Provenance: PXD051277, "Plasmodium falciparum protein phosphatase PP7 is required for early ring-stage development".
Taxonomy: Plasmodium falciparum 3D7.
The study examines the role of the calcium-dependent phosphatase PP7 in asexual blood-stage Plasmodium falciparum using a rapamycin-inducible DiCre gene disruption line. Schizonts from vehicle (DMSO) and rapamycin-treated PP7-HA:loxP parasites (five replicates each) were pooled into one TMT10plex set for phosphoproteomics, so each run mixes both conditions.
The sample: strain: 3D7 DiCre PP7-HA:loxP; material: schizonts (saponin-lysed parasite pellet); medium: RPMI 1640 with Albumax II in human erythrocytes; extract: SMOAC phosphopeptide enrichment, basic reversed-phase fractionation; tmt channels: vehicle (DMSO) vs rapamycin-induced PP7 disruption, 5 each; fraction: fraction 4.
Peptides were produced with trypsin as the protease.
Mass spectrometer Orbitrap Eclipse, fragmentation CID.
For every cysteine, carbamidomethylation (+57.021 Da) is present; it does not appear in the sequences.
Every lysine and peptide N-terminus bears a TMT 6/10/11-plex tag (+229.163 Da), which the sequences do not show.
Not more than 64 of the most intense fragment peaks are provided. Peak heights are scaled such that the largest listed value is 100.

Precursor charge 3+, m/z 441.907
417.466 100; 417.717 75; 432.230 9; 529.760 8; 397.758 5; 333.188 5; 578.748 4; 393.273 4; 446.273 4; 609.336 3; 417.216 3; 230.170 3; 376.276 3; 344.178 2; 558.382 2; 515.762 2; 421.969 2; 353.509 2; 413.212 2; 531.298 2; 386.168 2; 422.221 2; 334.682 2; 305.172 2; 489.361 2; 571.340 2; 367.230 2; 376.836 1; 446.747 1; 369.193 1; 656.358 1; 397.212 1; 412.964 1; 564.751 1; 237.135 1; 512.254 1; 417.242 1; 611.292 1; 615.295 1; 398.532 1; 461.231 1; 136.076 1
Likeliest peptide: SDVHS[Phospho]LK
Chance of being right: 90%
PTMs: phosphorylation on S5
Theoretical neutral mass: 1322.7001 Da
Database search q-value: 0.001
Protein match: Uncharacterized protein (PF3D7_1014900, Q8IJP6)
Protein positions: 1566-1572
Interpreted peaks: 230.170 whole tag, 334.682 b4^2, 369.193 b5-98^2, 376.276 y1, 397.212 y4^2, 397.758 y5-98^2, 432.230 b2, 446.747 y5^2, 489.361 y2, 531.298 b3, 558.382 y3-98, 656.358 y3